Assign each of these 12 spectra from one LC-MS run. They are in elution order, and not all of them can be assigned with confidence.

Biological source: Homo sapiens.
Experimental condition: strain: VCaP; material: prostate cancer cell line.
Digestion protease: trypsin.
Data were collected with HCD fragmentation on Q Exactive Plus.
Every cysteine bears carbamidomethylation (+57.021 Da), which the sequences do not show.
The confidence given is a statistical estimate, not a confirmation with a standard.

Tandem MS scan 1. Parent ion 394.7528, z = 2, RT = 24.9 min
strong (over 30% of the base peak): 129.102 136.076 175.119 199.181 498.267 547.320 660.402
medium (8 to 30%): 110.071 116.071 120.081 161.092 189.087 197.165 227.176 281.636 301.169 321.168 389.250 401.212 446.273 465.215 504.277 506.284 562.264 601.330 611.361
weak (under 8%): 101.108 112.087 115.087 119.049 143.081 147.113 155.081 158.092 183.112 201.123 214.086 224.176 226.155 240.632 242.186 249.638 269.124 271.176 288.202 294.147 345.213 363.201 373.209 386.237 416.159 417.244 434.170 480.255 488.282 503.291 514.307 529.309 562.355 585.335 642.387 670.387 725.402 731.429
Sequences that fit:
- KITSALR 85%
Modified residues: none
Chemical formula: C34H65N11O10
Mass error: -0.7 ppm
Assignments: 101.108 (a1) | 112.087 (immonium R-NH3) | 158.092 (y1-NH3) | 175.119 (y1) | 224.176 (b2-H2O) | 242.186 (b2) | 271.176 (y2-NH3) | 288.202 (y2) | 373.209 (internal ITSA) | 386.237 (precursor-NH3++) | 446.273 (y4) | 529.309 (y5-H2O) | 547.320 (y5) | 642.387 (y6-H2O) | 660.402 (y6)

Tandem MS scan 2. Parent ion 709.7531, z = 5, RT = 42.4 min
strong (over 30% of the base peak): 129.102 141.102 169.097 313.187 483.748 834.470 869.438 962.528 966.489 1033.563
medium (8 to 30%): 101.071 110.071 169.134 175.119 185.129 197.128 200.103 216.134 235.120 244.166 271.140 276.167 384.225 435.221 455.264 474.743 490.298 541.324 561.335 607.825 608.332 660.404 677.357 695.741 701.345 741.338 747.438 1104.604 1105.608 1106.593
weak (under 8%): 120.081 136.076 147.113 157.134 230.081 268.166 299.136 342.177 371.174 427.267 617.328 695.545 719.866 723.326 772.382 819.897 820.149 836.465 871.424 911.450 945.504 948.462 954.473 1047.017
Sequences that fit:
- APVYM(ox)PHPETPSKPSPCLVGEASKPPAPSEGSPK with an M+2 precursor 90%
Modified residues: oxidation on M5
Chemical formula: C156H244N40O50S2
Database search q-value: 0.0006
Assignments: 110.071 (immonium H) | 129.102 (y1-H2O) | 136.076 (immonium Y) | 141.102 (a2) | 147.113 (y1) | 169.097 (b2) | 244.166 (y2) | 268.166 (b3) | 313.187 (y3-H2O) | 371.174 (internal PCL) | 384.225 (internal ASKP) | 435.221 (y9++) | 474.743 (y10-H2O++) | 483.748 (y10++) | 701.345 (y7) | 719.866 (y15++) | 741.338 (internal PVYM(ox)PH) | 772.382 (y8) | 869.438 (y9) | 954.473 (y19++) | 966.489 (y10)

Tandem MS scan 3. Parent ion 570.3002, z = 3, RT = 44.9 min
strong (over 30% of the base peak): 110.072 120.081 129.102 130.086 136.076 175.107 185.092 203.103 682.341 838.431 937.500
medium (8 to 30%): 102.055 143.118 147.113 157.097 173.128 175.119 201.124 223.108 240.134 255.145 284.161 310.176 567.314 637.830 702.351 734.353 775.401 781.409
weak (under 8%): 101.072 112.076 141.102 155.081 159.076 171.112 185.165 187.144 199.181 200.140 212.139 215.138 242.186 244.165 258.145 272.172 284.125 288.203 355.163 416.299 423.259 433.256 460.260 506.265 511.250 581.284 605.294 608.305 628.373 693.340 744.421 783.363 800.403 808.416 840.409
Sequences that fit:
- KPFQANNVSLSNM(ox)IK with an M+2 precursor 35%
Assignments: 101.072 (immonium Q) | 120.081 (immonium F) | 129.102 (y1-H2O) | 130.086 (y1-NH3) | 147.113 (y1) | 242.186 (y2-H2O) | 608.305 (y5) | 744.421 (y7-CH4SO) | 783.363 (b7-NH3) | 800.403 (b7) | 808.416 (y7)

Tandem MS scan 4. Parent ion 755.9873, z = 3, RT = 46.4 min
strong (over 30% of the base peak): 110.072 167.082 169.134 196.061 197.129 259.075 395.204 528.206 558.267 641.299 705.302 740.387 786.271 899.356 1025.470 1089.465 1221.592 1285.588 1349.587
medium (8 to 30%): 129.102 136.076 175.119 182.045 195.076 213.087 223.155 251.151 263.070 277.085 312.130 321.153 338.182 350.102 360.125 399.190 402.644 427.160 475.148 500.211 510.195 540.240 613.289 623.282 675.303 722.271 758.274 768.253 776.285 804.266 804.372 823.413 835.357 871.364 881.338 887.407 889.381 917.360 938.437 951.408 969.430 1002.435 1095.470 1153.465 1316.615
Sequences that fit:
- EM(ox)TDSSHIPVSDM(diox)VMYGYR 50%
- EM(ox)TDSSHIPVSDMVM(diox)YGYR 40%
Positional isomers that this scan does not fully resolve.
Assignments (best match): 110.072 (immonium H) | 136.076 (immonium Y) | 175.119 (y1) | 213.087 (b2-CH4SO) | 259.075 (b2-H2O) | 277.085 (b2) | 312.130 (internal SSH) | 321.153 (y2-NH3) | 338.182 (y2) | 360.125 (b3-H2O) | 395.204 (y3) | 399.190 (internal PVSD) | 402.644 (b7++) | 427.160 (internal DSSH) | 475.148 (b4-H2O) | 558.267 (y4) | 675.303 (y11++) | 786.271 (b7-H2O) | 887.407 (y15++) | 899.356 (b8-H2O) | 917.360 (b8) | 951.408 (y7) | 1095.470 (b10-H2O) | 1153.465 (y9) | 1349.587 (y11)

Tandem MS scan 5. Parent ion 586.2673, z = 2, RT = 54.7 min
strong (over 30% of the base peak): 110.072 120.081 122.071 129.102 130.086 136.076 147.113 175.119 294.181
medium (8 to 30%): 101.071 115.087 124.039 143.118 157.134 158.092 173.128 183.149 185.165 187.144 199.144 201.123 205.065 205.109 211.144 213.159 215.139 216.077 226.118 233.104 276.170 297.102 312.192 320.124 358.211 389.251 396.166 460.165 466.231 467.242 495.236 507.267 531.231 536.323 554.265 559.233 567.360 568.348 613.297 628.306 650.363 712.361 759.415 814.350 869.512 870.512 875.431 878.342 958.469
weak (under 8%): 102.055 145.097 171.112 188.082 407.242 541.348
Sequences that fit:
- (fo)-HMYVFGDFK 85%
Modified residues: formylation on the N-terminus
Chemical formula: C56H74N12O14S
Mass error: +2.8 ppm
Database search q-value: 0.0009
Assignments: 110.072 (immonium H) | 120.081 (immonium F) | 129.102 (y1-H2O) | 130.086 (y1-NH3) | 136.076 (immonium Y) | 147.113 (y1) | 276.170 (y2-H2O) | 294.181 (y2) | 297.102 (b2) | 320.124 (internal FGD) | 460.165 (b3) | 466.231 (y4) | 559.233 (b4) | 613.297 (y5) | 712.361 (y6) | 875.431 (y7) | 878.342 (b7)

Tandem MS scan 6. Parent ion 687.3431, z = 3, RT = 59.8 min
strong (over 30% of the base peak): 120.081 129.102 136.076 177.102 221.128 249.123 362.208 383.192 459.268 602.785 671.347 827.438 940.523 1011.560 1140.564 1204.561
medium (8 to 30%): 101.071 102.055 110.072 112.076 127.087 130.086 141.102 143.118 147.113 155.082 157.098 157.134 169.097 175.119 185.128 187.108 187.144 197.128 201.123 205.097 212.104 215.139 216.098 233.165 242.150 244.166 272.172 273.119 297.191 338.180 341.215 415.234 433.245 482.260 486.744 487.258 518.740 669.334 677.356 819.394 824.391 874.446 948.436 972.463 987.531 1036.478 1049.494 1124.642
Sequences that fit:
- LAQERM(ox)EEDLRESNPPK with an M+2 precursor 75%
Assignments: 101.071 (immonium Q) | 102.055 (immonium E) | 129.102 (y1-H2O) | 130.086 (y1-NH3) | 147.113 (y1) | 157.134 (a2) | 185.128 (b2) | 244.166 (y2) | 341.215 (y3) | 827.438 (y7) | 940.523 (y8)

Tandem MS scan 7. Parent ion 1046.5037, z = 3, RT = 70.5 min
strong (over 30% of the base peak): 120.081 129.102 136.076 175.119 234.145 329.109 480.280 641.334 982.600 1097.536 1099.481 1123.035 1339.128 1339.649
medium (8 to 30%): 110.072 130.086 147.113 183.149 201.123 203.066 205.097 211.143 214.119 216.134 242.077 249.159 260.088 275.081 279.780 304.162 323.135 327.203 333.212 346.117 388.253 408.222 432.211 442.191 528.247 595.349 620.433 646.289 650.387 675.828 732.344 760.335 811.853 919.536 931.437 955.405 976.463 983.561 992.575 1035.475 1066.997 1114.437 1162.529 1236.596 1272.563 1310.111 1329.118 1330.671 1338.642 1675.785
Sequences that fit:
- DSGSLGFNIIGGRPSVDNHDGSSSEGIFVSK with an M+2 precursor 75%
- DSGSLGFN(deam)IIGGRPSVDNHDGSSSEGIFVSK with an M+1 precursor 10%
The 1 Da shift has two readings: isotope or deamidation.
Assignments (best match): 110.072 (immonium H) | 120.081 (immonium F) | 129.102 (y1-H2O) | 130.086 (y1-NH3) | 147.113 (y1) | 203.066 (b2) | 216.134 (y2-H2O) | 234.145 (y2) | 242.077 (b3-H2O) | 260.088 (b3) | 329.109 (b4-H2O) | 333.212 (y3) | 442.191 (b5-H2O) | 480.280 (y4) | 646.289 (b7-H2O) | 650.387 (y6) | 732.344 (y14++) | 760.335 (b8-H2O) | 931.437 (y18++) | 1097.536 (y11) | 1123.035 (y22++) | 1236.596 (y24++) | 1338.642 (y26++)

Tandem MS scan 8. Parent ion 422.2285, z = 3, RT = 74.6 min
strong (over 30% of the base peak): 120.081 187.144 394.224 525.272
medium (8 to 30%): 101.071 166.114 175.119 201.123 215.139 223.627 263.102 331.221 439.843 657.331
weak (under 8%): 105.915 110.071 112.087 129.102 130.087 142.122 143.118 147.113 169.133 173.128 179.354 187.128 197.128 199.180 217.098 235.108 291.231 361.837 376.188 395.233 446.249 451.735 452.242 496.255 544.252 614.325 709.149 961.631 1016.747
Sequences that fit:
- TLFDILDDRR with an M+1 precursor 99%
Modified residues: none
Chemical formula: C55H90N16O18
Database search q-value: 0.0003
Assignments: 112.087 (immonium R-NH3) | 120.081 (immonium F) | 166.114 (y2++) | 175.119 (y1) | 187.144 (a2) | 197.128 (b2-H2O) | 215.139 (b2) | 223.627 (y3++) | 235.108 (internal FD-CO) | 263.102 (internal FD) | 331.221 (y2) | 376.188 (internal LFD) | 394.224 (y6++) | 446.249 (y3) | 451.735 (y7++) | 525.272 (y8++) | 544.252 (y4-NH3) | 657.331 (y5-NH3)

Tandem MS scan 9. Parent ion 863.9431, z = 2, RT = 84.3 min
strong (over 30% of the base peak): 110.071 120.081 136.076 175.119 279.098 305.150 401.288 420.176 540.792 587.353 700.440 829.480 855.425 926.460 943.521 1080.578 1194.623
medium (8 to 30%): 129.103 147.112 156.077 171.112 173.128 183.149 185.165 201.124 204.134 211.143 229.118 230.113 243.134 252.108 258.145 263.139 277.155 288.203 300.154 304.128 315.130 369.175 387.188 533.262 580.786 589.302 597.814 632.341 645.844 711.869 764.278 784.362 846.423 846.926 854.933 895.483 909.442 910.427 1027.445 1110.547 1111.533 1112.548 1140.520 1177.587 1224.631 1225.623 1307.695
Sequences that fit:
- (fo)-LYDLNHNEIGELIR 85%
Modified residues: formylation on the N-terminus
Chemical formula: C76H119N21O25
Mass error: +1.8 ppm
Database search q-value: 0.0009
Assignments: 110.071 (immonium H) | 136.076 (immonium Y) | 171.112 (internal IG) | 175.119 (y1) | 201.124 (internal DL-CO) | 229.118 (internal DL) | 243.134 (internal EI) | 252.108 (internal NH) | 277.155 (a2) | 279.098 (internal YD) | 288.203 (y2) | 300.154 (internal EIG) | 305.150 (b2) | 401.288 (y3) | 420.176 (b3) | 533.262 (b4) | 540.792 (y9++) | 587.353 (y5) | 589.302 (y10-NH3++) | 597.814 (y10++) | 645.844 (y11-NH3++) | 700.440 (y6) | 711.869 (y12++) | 784.362 (b6) | 829.480 (y7) | 854.933 (precursor-H2O++) | 855.425 (precursor-NH3++) | 943.521 (y8) | 1027.445 (b8) | 1080.578 (y9) | 1140.520 (b9) | 1177.587 (y10-NH3) | 1194.623 (y10) | 1307.695 (y11)

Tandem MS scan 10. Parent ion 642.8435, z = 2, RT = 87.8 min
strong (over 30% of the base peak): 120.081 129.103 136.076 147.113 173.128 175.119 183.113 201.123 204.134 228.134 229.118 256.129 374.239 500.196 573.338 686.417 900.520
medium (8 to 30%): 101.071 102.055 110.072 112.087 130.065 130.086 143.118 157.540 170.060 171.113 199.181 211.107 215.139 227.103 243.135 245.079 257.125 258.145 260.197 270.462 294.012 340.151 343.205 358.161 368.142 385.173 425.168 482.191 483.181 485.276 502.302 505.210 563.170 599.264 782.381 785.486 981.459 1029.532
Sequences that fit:
- (fo)-NIEDVIAQGIGK 85%
Modified residues: formylation on the N-terminus
Chemical formula: C55H93N15O20
Mass error: +0.2 ppm
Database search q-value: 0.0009
Assignments: 101.071 (immonium Q) | 102.055 (immonium E) | 129.103 (y1-H2O) | 130.086 (y1-NH3) | 143.118 (internal GI-CO) | 147.113 (y1) | 171.113 (internal GI) | 204.134 (y2) | 215.139 (internal IE-CO) | 228.134 (a2) | 243.135 (internal IE) | 245.079 (internal ED) | 256.129 (b2) | 257.125 (internal AQG) | 340.151 (internal IED-H2O) | 358.161 (internal IED) | 368.142 (b3-NH3) | 374.239 (y4) | 385.173 (b3) | 482.191 (b4-H2O) | 483.181 (b4-NH3) | 485.276 (y5-NH3) | 500.196 (b4) | 502.302 (y5) | 573.338 (y6) | 599.264 (b5) | 686.417 (y7) | 785.486 (y8) | 900.520 (y9)

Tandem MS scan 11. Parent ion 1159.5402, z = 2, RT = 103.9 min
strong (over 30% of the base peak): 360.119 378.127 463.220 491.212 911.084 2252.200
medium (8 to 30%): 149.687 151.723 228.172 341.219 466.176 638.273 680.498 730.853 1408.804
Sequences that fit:
- (fo)-FSDLFSLAEEYEDSSTKPPK 40%
Assignments: 341.219 (y3) | 360.119 (b3-H2O) | 378.127 (b3) | 463.220 (a4) | 491.212 (b4) | 638.273 (b5)

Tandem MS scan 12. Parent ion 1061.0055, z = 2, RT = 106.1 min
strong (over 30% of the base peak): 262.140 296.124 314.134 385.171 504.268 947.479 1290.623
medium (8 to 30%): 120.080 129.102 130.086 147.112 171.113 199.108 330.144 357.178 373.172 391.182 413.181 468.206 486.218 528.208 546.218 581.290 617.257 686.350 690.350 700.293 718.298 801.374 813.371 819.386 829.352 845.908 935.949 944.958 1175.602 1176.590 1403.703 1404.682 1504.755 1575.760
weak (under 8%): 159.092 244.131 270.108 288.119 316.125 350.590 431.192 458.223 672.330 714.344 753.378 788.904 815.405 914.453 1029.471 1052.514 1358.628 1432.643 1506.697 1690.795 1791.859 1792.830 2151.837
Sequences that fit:
- (fo)-GFPTDATLDDIKEWLEDK 90%
Modified residues: formylation on the N-terminus
Chemical formula: C95H141N21O34
Mass error: +0.7 ppm
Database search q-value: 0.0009
Assignments: 120.080 (immonium F) | 129.102 (y1-H2O) | 130.086 (y1-NH3) | 147.112 (y1) | 159.092 (immonium W) | 171.113 (internal PT-CO) | 199.108 (internal PT) | 244.131 (y2-H2O) | 262.140 (y2) | 270.108 (internal TDA-H2O) | 288.119 (internal TDA) | 296.124 (internal PTD-H2O) | 314.134 (internal PTD) | 330.144 (b3) | 373.172 (y3-H2O) | 385.171 (internal PTDA) | 391.182 (y3) | 413.181 (b4-H2O) | 431.192 (b4) | 486.218 (internal PTDAT) | 504.268 (y4) | 528.208 (b5-H2O) | 546.218 (b5) | 617.257 (b6) | 672.330 (y5-H2O) | 690.350 (y5) | 700.293 (b7-H2O) | 718.298 (b7) | 801.374 (y6-H2O) | 813.371 (b8-H2O) | 819.386 (y6) | 845.908 (y14++) | 935.949 (y16-H2O++) | 944.958 (y16++) | 947.479 (y7) | 1175.602 (y9) | 1290.623 (y10) | 1403.703 (y11) | 1504.755 (y12) | 1575.760 (y13) | 1690.795 (y14) | 1791.859 (y15)